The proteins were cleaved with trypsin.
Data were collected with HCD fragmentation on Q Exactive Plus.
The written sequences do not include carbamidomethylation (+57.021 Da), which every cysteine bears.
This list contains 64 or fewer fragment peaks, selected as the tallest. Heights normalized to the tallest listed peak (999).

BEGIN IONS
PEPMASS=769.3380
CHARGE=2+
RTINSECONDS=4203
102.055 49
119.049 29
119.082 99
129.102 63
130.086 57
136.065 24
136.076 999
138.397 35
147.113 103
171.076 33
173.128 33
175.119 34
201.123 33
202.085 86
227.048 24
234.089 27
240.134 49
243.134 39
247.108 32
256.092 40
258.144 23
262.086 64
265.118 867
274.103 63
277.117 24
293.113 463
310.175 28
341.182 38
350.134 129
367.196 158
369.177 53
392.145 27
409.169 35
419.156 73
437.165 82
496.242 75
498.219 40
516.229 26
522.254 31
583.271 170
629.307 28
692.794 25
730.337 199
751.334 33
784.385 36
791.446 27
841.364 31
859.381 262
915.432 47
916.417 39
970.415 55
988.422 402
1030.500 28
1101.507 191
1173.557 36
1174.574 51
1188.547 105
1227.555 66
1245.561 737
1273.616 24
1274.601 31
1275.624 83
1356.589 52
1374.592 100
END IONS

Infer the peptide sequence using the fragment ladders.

Since the precursor at m/z 769.3380 has charge 2+, its neutral mass is 1536.661 Da.

Stepping through the y ions from the C-terminus, beginning from water plus a proton (19.018):
y1 147.113: +128.095 = K
y2 310.175: +163.062 = Y
y3 367.196: +57.021 = G
y4 496.242: +129.046 = E
y5 583.271: +87.029 = S
y6 730.337: +147.066 = F
y7 859.381: +129.044 = E
y8 988.422: +129.041 = E
y9 1101.507: +113.085 = L/I
y10 1188.547: +87.040 = S
y11 1245.561: +57.014 = G
y12 1374.592: +129.031 = E
MH+ - last y ion: 163.08 = Y

b-ion series, N-terminus onward, starting at 1.007 (a proton):
b2 293.113: +292.106 = a gap, perhaps E + Y
b3 350.134: +57.021 = G
b4 437.165: +87.031 = S

We match the spectrum to YEGSLEEFSEGYK, calculated mass 1536.662 Da. Caveat: nothing in these steps tells L from I.

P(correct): 0.99
What each peak is: {"102.055": "imm(E)", "129.102": "y1-H2O+", "130.086": "y1-NH3+", "136.076": "imm(Y)", "147.113": "y1+", "173.128": "int SL-CO", "201.123": "int SL", "240.134": "int GSL-H2O", "243.134": "int LE", "256.092": "int EGS-H2O", "258.144": "int GSL", "265.118": "a2+", "274.103": "int EGS", "277.117": "int EF", "293.113": "b2+", "310.175": "y2+", "350.134": "b3+", "367.196": "y3+", "409.169": "a4+", "419.156": "b4-H2O+", "437.165": "b4+", "496.242": "y4+", "583.271": "y5+", "730.337": "y6+", "841.364": "y7-H2O+", "859.381": "y7+", "970.415": "y8-H2O+", "988.422": "y8+", "1101.507": "y9+", "1188.547": "y10+", "1227.555": "y11-H2O+", "1245.561": "y11+", "1356.589": "y12-H2O+", "1374.592": "y12+"}